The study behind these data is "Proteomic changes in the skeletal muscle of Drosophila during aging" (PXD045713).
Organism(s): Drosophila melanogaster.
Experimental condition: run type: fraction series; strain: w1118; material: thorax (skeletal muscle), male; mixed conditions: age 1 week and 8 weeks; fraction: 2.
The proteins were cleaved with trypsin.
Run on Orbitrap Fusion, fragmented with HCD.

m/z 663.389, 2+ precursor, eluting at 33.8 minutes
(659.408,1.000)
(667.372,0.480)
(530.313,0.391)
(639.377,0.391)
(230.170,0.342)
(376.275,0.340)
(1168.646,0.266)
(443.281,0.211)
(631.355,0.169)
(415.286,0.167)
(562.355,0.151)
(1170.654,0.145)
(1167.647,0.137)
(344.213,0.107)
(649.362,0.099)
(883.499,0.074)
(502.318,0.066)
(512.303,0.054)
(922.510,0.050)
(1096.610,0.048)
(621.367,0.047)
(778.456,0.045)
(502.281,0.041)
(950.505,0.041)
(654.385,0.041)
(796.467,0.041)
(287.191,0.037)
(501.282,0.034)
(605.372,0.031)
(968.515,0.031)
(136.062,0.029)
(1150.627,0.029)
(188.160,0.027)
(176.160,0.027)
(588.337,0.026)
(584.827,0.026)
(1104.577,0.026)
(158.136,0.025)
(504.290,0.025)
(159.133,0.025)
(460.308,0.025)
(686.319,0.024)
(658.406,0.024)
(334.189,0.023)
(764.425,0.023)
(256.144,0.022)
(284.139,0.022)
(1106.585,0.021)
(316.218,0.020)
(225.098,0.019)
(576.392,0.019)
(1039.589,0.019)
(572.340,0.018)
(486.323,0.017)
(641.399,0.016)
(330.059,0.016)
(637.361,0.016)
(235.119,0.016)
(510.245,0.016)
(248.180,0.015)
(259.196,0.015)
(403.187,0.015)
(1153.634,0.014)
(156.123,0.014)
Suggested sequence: (tmt)-GGVSHPWK(tmt)
Est. probability: 99%
Close rivals: n/a
Formula: C56[13C]8H98N14[15N]2O14
Calculated monoisotopic mass: 1324.7658 Da
Share of listed intensity explained: 75%
Bond coverage: 7 of 7
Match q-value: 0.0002
Assignments:
(659.408,1.000) y3
(667.372,0.480) b5
(530.313,0.391) b4
(639.377,0.391) a5
(230.170,0.342) cleaved tag
(376.275,0.340) y1
(1168.646,0.266) ?
(443.281,0.211) b3
(631.355,0.169) ?
(415.286,0.167) a3
(562.355,0.151) y2
(1170.654,0.145) ?
(1167.647,0.137) ?
(344.213,0.107) b2
(649.362,0.099) b5-H2O
(883.499,0.074) y5
(502.318,0.066) a4
(512.303,0.054) b4-H2O
(922.510,0.050) a7
(1096.610,0.048) ?
(621.367,0.047) ?
(778.456,0.045) y4-H2O
(502.281,0.041) ?
(950.505,0.041) b7
(654.385,0.041) parent-H2O++
(796.467,0.041) y4
(287.191,0.037) b1
(501.282,0.034) ?
(605.372,0.031) ?
(968.515,0.031) ?
(136.062,0.029) ?
(1150.627,0.029) ?
(188.160,0.027) ?
(176.160,0.027) ?
(588.337,0.026) ?
(584.827,0.026) ?
(1104.577,0.026) ?
(158.136,0.025) ?
(504.290,0.025) ?
(159.133,0.025) ?
(460.308,0.025) ?
(686.319,0.024) ?
(658.406,0.024) ?
(334.189,0.023) b5++
(764.425,0.023) b6
(256.144,0.022) internal PW-CO
(284.139,0.022) internal PW
(1106.585,0.021) ?
(316.218,0.020) a2
(225.098,0.019) internal SH
(576.392,0.019) ?
(1039.589,0.019) y7
(572.340,0.018) ?
(486.323,0.017) ?
(641.399,0.016) y3-H2O
(330.059,0.016) ?
(637.361,0.016) ?
(235.119,0.016) internal HP
(510.245,0.016) ?
(248.180,0.015) ?
(259.196,0.015) a1
(403.187,0.015) ?
(1153.634,0.014) ?
(156.123,0.014) ?